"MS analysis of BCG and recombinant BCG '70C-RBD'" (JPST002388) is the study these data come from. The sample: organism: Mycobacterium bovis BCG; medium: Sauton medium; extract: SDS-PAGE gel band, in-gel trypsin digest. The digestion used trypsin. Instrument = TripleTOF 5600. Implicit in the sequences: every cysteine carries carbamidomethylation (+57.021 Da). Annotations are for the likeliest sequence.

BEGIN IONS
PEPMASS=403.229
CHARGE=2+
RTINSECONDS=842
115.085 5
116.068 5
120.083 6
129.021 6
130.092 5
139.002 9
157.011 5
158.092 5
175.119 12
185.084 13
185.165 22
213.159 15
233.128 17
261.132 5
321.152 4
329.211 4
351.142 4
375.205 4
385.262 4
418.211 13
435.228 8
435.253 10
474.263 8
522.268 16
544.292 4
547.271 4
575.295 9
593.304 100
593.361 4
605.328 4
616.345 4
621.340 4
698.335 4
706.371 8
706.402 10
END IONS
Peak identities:
y1-NH3 158.092
y1 175.119
a2 185.165
b2 213.159
y2-NH3 321.152
y3-NH3 418.211
y3 435.228
y4 522.268
y5-H2O 575.295
y5 593.304
y6 706.402
Best match: VIASPYR, 90%
Elemental formula: C37H60N10O10 | Calculated mass: 804.4494 Da | Matched intensity: 59% | Backbone bonds with an ion: 5 of 6 | Observed mass: 804.443 Da